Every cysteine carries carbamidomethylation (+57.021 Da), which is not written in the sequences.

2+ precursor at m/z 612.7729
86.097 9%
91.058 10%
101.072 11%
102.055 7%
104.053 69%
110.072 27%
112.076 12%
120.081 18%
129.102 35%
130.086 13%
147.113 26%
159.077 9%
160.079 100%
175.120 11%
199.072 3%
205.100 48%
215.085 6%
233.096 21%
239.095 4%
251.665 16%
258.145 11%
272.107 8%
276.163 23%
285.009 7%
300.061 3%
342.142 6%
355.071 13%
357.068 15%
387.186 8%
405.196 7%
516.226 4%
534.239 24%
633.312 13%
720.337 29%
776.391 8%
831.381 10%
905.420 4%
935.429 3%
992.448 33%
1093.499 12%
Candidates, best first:
1. MTGSQSVEEEK (0.99)
Elemental formula: C48H81N13O22S | Calculated mass: 1223.5340 Da | Share of listed intensity explained: 59% | Cleavages seen: 8 of 10 | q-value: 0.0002 | Protein: Protein RETICULATA-RELATED 2, chloroplastic (RER2, Q9C9Z3) | Location: 315-325 | Species: Arabidopsis thaliana | Residues whose order the peaks leave open: S4-Q5
Marked peaks:
86.097 9% (n/a)
91.058 10% (n/a)
101.072 11% (imm Q)
102.055 7% (imm E)
104.053 69% (imm M)
110.072 27% (n/a)
112.076 12% (n/a)
120.081 18% (n/a)
129.102 35% (y1-H2O)
130.086 13% (y1-NH3)
147.113 26% (y1)
159.077 9% (TG internal)
160.079 100% (n/a)
175.120 11% (n/a)
199.072 3% (n/a)
205.100 48% (a2)
215.085 6% (b2-H2O)
233.096 21% (b2)
239.095 4% (n/a)
251.665 16% (n/a)
258.145 11% (y2-H2O)
272.107 8% (b3-H2O)
276.163 23% (n/a)
285.009 7% (n/a)
300.061 3% (n/a)
342.142 6% (n/a)
355.071 13% (n/a)
357.068 15% (n/a)
387.186 8% (y3-H2O)
405.196 7% (y3)
516.226 4% (y4-H2O)
534.239 24% (y4)
633.312 13% (y5)
720.337 29% (y6)
776.391 8% (n/a)
831.381 10% (y7-NH3)
905.420 4% (n/a)
935.429 3% (y8)
992.448 33% (y9)
1093.499 12% (y10)

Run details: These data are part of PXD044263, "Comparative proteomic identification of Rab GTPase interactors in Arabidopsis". The origin of the sample is Arabidopsis thaliana. The peptides result from digestion with trypsin. Instrument used: Q Exactive.